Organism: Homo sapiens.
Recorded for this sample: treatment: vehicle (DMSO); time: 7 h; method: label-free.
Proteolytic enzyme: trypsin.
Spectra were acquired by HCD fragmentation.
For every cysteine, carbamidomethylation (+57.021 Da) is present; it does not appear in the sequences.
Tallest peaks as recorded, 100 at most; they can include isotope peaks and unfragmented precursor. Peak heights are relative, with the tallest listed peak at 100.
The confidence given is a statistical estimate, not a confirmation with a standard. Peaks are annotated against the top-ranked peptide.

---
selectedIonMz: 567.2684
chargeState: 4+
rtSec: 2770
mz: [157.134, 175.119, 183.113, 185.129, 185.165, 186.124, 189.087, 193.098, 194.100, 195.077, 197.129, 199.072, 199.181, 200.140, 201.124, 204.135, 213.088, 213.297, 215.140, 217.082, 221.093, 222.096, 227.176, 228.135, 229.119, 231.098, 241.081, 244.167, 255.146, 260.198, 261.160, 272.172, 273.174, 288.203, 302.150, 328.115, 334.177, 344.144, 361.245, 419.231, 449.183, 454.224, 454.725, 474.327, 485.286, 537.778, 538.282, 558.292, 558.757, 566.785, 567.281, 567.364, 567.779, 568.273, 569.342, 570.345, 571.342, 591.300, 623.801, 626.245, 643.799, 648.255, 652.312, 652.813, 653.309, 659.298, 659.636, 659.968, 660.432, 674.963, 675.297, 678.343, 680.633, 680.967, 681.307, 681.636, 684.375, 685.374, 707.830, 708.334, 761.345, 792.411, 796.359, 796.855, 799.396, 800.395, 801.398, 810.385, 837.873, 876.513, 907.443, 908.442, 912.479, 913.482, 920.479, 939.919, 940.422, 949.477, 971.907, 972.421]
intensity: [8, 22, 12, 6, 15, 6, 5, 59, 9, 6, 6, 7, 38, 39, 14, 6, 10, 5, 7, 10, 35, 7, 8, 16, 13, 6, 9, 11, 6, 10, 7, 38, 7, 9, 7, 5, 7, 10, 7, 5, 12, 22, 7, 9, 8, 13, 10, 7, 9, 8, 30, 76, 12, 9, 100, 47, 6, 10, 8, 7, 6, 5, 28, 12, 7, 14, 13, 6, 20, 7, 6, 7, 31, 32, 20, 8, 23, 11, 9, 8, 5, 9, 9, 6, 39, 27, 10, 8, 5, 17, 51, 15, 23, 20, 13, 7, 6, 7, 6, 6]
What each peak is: 199.181 -> a_2, 680.967 -> y_19+++ 13C, 680.633 -> y_19+++, 652.312 -> y_13++, 681.307 -> y_19+++ 13C2, 537.778 -> y_10++, 652.813 -> y_13++ 13C, 538.282 -> y_10++ 13C, 796.359 -> y_15++, 707.830 -> y_14-NH3++, 681.636 -> y_19+++ 13C3, 227.176 -> b_2, 708.334 -> y_14-NH3++ 13C, 623.801 -> y_12++, 653.309 -> y_13++ 13C2, 261.160 -> y_3, 643.799 -> y_13-NH3++, 796.855 -> y_15++ 13C, 186.124 -> y_2-H2O, 204.135 -> y_2, 419.231 -> y_5
Plausible peptides:
  IIPGFM(ox)CQGGDFTRHNGTGGK | secure
Modified residues: oxidation on M6 | Formula: C96H148N30O30S2 | Intensity explained: 19% | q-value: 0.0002 | Taxon: Homo sapiens | Neutral mass: 2265.044 Da
Probable second peptide in the scan: GYLDDPTVPR [z=2] - 175.119 -> y_1, 221.093 -> b_2, 272.172 -> y_2, 334.177 -> b_3, 569.342 -> y_5, 799.396 -> y_7, 912.479 -> y_8